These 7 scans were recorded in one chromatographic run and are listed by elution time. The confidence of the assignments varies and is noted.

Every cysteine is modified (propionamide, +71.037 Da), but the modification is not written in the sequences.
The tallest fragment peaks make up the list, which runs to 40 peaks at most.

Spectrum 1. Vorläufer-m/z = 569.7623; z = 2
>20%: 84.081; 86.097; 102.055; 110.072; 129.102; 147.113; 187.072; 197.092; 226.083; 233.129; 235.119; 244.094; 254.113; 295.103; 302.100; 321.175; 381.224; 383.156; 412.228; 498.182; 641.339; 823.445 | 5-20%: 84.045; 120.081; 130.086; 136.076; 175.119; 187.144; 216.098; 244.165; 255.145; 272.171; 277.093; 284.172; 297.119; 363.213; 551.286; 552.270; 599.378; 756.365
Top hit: VN(-nh3)GEDPYPHK
P(correct): 75%
Also possible: another sequence or form 25%
Annotated peaks: 147.113: y1+ | 284.172: y2+ | 381.224: y3+ | 641.339: y5+ | 321.175: y5++ | 756.365: y6+ | 197.092: b2+ | 254.113: b3+ | 383.156: b4+ | 498.182: b5+ | 129.102: y1-H2O+ | 130.086: y1-NH3+ | 363.213: y3-H2O+ | 187.072: internal GE | 235.119: internal PH | 302.100: internal GED | 84.045: imm. E-H2O | 84.081: imm. K-NH3 | 102.055: imm. E | 110.072: imm. H | 136.076: imm. Y

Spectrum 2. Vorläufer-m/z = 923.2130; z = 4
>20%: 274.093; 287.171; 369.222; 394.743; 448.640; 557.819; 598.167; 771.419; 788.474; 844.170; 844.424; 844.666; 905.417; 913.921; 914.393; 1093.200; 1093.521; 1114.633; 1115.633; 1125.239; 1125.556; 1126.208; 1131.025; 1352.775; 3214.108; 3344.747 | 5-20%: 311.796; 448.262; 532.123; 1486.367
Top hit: SGGLPPPEPDSESKPEWELDQGLQPQTPPPKPPR selected as M+2
P(correct): 35%
Also possible: SGGLPPPEPDSESKPEWELDQ(deam)GLQPQTPPPKPPR selected as M+1 15%; SGGLPPPEPDSESKPEWELDQGLQ(deam)PQTPPPKPPR selected as M+1 10%; another sequence or form 40%
The extra dalton could be deamidation or an isotope peak.
Annotated peaks for the leading candidate: 369.222: y3+ | 788.474: y7+ | 394.743: y7++ | 1114.633: y10+ | 557.819: y10++ | 1115.633: y10+ 13C

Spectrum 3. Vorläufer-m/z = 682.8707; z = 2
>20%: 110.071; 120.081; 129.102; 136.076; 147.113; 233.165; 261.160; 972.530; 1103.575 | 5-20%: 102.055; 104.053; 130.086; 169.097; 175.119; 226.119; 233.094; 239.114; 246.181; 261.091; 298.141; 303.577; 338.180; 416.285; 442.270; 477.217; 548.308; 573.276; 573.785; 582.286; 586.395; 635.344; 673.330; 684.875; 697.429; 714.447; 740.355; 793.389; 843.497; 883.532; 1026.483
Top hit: FIMEEQGLGLVK selected as M+1
P(correct): 99%
Elemental formula: C62H102N14O18S | Share of listed intensity explained: 70% | Organism: Bos taurus
Annotated peaks: 147.113: y1+ | 246.181: y2+ | 416.285: y4+ | 586.395: y6+ | 714.447: y7+ | 843.497: y8+ | 972.530: y9+ | 1103.575: y10+ | 261.160: b2+ | 129.102: y1-H2O+ | 130.086: y1-NH3+ | 697.429: y7-NH3+ | 233.165: a2+ | 233.094: internal ME-CO | 261.091: internal ME | 102.055: imm. E | 104.053: imm. M | 120.081: imm. F

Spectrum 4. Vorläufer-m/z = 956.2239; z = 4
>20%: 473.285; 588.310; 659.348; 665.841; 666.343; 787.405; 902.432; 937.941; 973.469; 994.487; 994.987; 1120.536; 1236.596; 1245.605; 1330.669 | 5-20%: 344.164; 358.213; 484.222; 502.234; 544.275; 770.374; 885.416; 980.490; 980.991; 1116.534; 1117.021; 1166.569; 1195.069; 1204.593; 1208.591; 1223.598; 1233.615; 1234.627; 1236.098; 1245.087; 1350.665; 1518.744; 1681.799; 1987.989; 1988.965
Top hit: AFITHGGSNGVYEAIYHGIPM(ox)VGTPLFADQADNIAR selected as M+3
P(correct): 75%
Also possible: AFITHGGSN(deam)GVYEAIYHGIPM(ox)VGTPLFADQADNIAR selected as M+2 10%
The extra dalton could be deamidation or an isotope peak.
Annotated peaks for the leading candidate: 473.285: y4+ | 588.310: y5+ | 659.348: y6+ | 787.405: y7+ | 902.432: y8+ | 973.469: y9+ | 1120.536: y10+ | 1233.615: y11+ | 1330.669: y12+ | 665.841: y12++ | 885.416: b9+ | 1204.593: b12+ | 937.941: b18++ | 1987.989: b19+ | 994.487: b19++ | 1116.534: b21++ | 1245.087: b24++ | 770.374: y7-NH3+ | 1234.627: y23-H2O++ | 666.343: b7-H2O+ | 1236.098: b24-H2O++ | 1236.596: b24-NH3++ | 344.164: internal PM(ox)V | 358.213: internal PLF | 502.234: internal PM(ox)VGT | 544.275: internal PLFAD | 994.987: b19++ 13C

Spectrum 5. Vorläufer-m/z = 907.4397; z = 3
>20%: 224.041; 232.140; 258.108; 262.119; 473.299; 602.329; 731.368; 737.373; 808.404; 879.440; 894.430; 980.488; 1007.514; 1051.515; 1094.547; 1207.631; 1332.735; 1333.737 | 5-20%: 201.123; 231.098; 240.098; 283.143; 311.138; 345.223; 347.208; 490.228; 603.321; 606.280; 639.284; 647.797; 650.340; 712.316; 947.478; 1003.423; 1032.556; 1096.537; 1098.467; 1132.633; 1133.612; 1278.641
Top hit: YFTQGNCVNLTEALSLYEEQLGR selected as M+1
P(correct): 99%
Elemental formula: C119H183N31O40S | Share of listed intensity explained: 51% | Organism: Bos taurus
Annotated peaks: 232.140: y2+ | 345.223: y3+ | 602.329: y5+ | 731.368: y6+ | 894.430: y7+ | 1007.514: y8+ | 1094.547: y9+ | 1207.631: y10+ | 311.138: b2+ | 1098.467: b9+ | 283.143: a2+ | 201.123: internal LS | 231.098: internal TE | 240.098: internal EQ-H2O | 258.108: internal EQ

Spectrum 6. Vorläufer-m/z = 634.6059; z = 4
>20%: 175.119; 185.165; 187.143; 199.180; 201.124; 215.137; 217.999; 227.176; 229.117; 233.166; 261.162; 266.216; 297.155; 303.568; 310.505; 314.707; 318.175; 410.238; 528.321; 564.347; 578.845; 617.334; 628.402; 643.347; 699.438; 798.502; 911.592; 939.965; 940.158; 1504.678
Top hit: DLENLTGPVSLSTPAQLVAPSVVVK selected as M+1
P(correct): 45%
Also possible: DLEN(deam)LTGPVSLSTPAQLVAPSVVVK 10%; another sequence or form 45%
The extra dalton could be deamidation or an isotope peak.
Annotated peaks for the leading candidate: 628.402: y6+ | 314.707: y6++ | 699.438: y7+ | 798.502: y8+ | 911.592: y9+ | 229.117: b2+ | 201.124: a2+ | 297.155: internal PAQ | 410.238: internal PAQL

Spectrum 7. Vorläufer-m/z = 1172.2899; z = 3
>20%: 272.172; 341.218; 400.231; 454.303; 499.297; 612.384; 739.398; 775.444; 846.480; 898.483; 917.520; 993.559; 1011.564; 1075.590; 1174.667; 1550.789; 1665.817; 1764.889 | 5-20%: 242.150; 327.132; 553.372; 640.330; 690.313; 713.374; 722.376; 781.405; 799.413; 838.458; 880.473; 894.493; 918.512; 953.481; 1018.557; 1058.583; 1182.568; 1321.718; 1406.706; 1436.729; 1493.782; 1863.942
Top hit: VLQLVEDTLPDNSILVVDGGDFVGTAAYLVQPR selected as M+1
P(correct): 98%
Elemental formula: C158H253N39O51 | Share of listed intensity explained: 86% | Organism: Bos taurus
Annotated peaks: 272.172: y2+ | 400.231: y3+ | 499.297: y4+ | 612.384: y5+ | 775.444: y6+ | 846.480: y7+ | 917.520: y8+ | 1018.557: y9+ | 1075.590: y10+ | 1174.667: y11+ | 1321.718: y12+ | 1436.729: y13+ | 1493.782: y14+ | 1550.789: y15+ | 1665.817: y16+ | 1764.889: y17+ | 1863.942: y18+ | 341.218: b3+ | 454.303: b4+ | 553.372: b5+ | 898.483: b8+ | 1011.564: b9+ | 880.473: b8-H2O+ | 993.559: b9-H2O+ | 1406.706: b13-H2O+ | 242.150: internal LQ | 327.132: internal PDN | 640.330: internal PDNSIL

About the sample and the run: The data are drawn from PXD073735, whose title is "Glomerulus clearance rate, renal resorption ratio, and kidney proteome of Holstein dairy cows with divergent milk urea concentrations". Source organism: Bos taurus. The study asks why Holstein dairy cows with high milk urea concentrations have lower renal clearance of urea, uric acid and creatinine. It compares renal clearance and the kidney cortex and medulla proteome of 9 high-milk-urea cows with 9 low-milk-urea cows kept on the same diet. Kidney cortex and medulla powder was lysed, separated by SDS-PAGE, and each lane cut into 10 slices for in-gel trypsin digestion. Peptides were run on EASY-nLC 1200 C18 nanoLC with a Q Exactive HF Orbitrap; slice data merged per animal. Enzyme used for proteolysis: trypsin. Acquisition instrument: Q Exactive HF.